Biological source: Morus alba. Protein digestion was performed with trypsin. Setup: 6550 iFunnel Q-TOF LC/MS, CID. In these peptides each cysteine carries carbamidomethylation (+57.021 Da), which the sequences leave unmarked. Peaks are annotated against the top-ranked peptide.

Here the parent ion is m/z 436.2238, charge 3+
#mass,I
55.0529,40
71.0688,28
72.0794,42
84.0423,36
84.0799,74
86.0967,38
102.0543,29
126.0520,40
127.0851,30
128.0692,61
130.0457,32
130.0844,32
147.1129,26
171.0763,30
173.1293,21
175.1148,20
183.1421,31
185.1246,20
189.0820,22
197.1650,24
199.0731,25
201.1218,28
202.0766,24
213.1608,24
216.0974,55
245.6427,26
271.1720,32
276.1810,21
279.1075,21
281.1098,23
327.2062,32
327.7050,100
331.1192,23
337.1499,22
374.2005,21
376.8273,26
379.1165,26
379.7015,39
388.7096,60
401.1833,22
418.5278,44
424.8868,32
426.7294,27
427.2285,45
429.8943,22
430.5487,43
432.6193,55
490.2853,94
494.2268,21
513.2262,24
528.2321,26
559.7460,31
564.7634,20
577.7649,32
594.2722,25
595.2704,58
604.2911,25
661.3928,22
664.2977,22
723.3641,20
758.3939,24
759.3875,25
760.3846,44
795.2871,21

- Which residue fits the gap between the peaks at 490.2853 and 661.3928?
  The match is lysine (K) with carbamylation: gap 171.1075, residue mass 171.1008.

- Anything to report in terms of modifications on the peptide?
  Yes, this peptide has carbamylation on K7.

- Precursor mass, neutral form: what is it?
  Evaluating 3 × (m/z − 1.00728) gives 1305.650 Da.

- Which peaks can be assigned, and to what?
  147.11: y1 +K | 490.29: y4 +TEL | 245.64: y4^2 | 661.39: y5 +K[Carbamyl] | 388.71: y6^2 +D | 604.29: y10^2 | 201.12: b2 +VT | 130.08: y1-NH3 | 758.39: y6-H2O | 759.39: y6-NH3 | 379.70: y6-H2O^2 | 513.23: b5-H2O | 173.13: a2 | 430.55: prec-NH3^3 | 72.08: imm(V) | 84.08: imm(K-NH3) | 86.10: imm(L/I) | 102.05: imm(E)

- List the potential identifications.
  1) VTNSEDK[Carbamyl]TELK | highly likely

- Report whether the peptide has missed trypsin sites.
  No.

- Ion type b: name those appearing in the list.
  b2.

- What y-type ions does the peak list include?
  y1, y4, y5, y6 and y10.

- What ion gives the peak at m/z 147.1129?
  That peak, m/z 147.1129, is y1: the last residue (K), charge 1+.